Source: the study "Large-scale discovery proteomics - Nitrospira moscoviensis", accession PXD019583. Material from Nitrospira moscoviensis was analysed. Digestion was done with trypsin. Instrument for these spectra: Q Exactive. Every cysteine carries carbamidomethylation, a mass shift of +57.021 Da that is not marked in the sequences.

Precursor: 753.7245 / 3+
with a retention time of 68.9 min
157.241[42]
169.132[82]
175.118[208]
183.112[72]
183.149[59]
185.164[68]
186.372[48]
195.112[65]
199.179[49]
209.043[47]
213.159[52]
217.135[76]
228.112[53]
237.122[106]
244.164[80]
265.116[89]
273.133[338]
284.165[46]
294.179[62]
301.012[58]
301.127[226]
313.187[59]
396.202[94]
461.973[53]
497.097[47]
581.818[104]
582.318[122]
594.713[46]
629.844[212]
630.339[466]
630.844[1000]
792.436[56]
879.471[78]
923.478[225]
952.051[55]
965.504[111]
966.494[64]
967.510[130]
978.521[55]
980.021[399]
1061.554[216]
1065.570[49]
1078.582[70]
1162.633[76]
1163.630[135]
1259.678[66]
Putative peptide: HYLGAALLMAGRPAEAEAVYR (confidence 60%); else other (confidence 40%)
Annotation:
m/z 175.118: y1
m/z 273.133: a2
m/z 301.127: b2
m/z 313.187: internal LGAA
m/z 396.202: b3-H2O
m/z 923.478: y18^2
m/z 980.021: y19^2
m/z 1061.554: y20^2